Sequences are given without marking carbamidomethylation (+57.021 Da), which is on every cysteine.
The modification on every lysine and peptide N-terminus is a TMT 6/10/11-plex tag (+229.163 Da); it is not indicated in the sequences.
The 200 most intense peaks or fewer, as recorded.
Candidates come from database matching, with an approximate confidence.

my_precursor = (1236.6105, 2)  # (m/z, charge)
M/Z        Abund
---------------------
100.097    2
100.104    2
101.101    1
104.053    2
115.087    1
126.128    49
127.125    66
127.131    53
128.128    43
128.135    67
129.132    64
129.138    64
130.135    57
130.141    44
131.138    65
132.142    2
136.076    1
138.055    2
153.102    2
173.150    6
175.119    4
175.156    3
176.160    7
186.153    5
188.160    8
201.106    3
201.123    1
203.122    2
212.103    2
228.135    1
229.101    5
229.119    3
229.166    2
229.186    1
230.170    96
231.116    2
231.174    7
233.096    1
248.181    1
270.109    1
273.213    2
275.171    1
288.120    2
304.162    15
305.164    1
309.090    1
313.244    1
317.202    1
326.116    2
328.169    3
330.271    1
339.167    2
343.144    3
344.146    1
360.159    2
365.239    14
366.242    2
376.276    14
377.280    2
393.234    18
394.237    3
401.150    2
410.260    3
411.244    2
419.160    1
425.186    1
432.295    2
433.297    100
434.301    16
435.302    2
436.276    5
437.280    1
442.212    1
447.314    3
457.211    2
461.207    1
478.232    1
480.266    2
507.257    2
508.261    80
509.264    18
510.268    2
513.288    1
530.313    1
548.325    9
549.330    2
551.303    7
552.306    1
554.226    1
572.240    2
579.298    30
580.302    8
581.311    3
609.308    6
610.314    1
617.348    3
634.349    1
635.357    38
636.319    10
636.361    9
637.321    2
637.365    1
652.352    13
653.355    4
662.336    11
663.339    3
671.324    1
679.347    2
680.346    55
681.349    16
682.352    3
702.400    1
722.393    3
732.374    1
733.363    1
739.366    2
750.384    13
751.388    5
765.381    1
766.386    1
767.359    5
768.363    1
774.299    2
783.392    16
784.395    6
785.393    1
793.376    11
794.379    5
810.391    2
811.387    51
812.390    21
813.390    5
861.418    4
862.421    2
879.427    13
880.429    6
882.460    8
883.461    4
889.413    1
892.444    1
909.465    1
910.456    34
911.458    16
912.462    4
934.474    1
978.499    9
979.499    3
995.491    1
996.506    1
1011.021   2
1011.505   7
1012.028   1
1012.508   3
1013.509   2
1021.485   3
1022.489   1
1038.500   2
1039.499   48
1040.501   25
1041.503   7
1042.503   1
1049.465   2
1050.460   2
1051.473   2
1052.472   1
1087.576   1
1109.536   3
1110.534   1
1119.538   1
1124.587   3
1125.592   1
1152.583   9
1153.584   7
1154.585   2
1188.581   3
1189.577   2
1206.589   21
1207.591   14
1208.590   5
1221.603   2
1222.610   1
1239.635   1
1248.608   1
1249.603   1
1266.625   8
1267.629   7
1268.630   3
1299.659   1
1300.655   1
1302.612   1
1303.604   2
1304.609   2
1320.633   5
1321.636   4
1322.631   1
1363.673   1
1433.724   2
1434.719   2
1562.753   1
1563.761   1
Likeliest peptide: YDATMVEINPMVEDSDGK - 99%
Modified residues: only the fixed ones; Formula: C100[13C]8H172N22[15N]2O37S2; Calculated monoisotopic mass: 2471.1966 Da; Cleavages seen: 17 of 17; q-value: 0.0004; Protein match: Succinate--CoA ligase [ADP-forming] subunit beta, mitochondrial (Sucla2, Q9Z2I9)
Ions assigned: 104.053 imm. M, 126.128 reporter ion, 127.125 reporter ion, 127.131 reporter ion, 128.128 reporter ion, 128.135 reporter ion, 129.132 reporter ion, 129.138 reporter ion, 130.135 reporter ion, 130.141 reporter ion, 131.138 reporter ion, 132.142 reporter ion M+1, 136.076 imm. Y, 201.106 int(PM-CO), 201.123 int(VE-CO), 203.122 int(MV-CO), 212.103 int(NP), 228.135 int(IN), 229.101 int(PM), 229.119 int(VE), 230.170 intact tag, 231.116 int(MV), 231.174 intact tag M+1, 233.096 int(TM), 270.109 int(DAT-H2O), 288.120 int(DAT), 328.169 int(PMV), 343.144 int(NPM), 344.146 int(VED), 360.159 int(MVE), 365.239 a1, 366.242 a1 M+1, 376.276 y1, 377.280 y1 M+1, 393.234 b1, 394.237 b1 M+1, 419.160 int(DATM), 433.297 y2, 434.301 y2 M+1, 435.302 y2 M+2, 442.212 int(NPMV), 457.211 int(PMVE), 461.207 int(TMVE), 480.266 a2, 508.261 b2, 509.264 b2 M+1, 510.268 b2 M+2, 530.313 y3-H2O, 548.325 y3, 549.330 y3 M+1, 551.303 a3, 552.306 a3 M+1, 572.240 int(PMVED), 579.298 b3, 580.302 b3 M+1, 617.348 y4-H2O, 635.357 y4, 636.361 y4 M+1, 637.365 y4 M+2, 652.352 a4, 653.355 a4 M+1, 662.336 b4-H2O, 663.339 b4-H2O M+1, 680.346 b4, 681.349 b4 M+1, 682.352 b4 M+2, 732.374 y5-H2O, 733.363 y5-NH3, 750.384 y5, 751.388 y5 M+1, 783.392 a5, 784.395 a5 M+1, 785.393 a5 M+2, 793.376 b5-H2O, 794.379 b5-H2O M+1, 811.387 b5, 812.390 b5 M+1, 813.390 b5 M+2, 861.418 y6-H2O, 862.421 y6-H2O M+1, 879.427 y6, 880.429 y6 M+1, 882.460 a6, 883.461 a6 M+1, 892.444 b6-H2O, 910.456 b6, 911.458 b6 M+1, 912.462 b6 M+2, 978.499 y7, 979.499 y7 M+1, 1011.505 a7, 1012.508 a7 M+1, 1013.509 a7 M+2, 1021.485 b7-H2O, 1022.489 b7-H2O M+1, 1039.499 b7, 1040.501 b7 M+1, 1041.503 b7 M+2, 1042.503 b7 M+3, 1109.536 y8, 1110.534 y8 M+1, 1124.587 a8, 1125.592 a8 M+1, 1152.583 b8, 1153.584 b8 M+1, 1154.585 b8 M+2, 1188.581 y9-H2O, 1189.577 y9-H2O M+1, 1206.589 y9, 1207.591 y9 M+1, 1208.590 y9 M+2, 1248.608 b9-H2O, 1249.603 b9-NH3, 1266.625 b9, 1267.629 b9 M+1, 1268.630 b9 M+2, 1302.612 y10-H2O, 1303.604 y10-NH3, 1304.609 y10-NH3 M+1, 1320.633 y10, 1321.636 y10 M+1, 1322.631 y10 M+2, 1363.673 b10, 1433.724 y11, 1434.719 y11 M+1, 1562.753 y12, 1563.761 y12 M+1

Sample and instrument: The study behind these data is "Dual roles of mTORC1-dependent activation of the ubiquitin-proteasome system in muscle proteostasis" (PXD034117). Species of origin: Mus musculus. Experimental condition: material: skeletal muscle. The digesting enzyme was trypsin. MS/MS acquired on Q Exactive HF.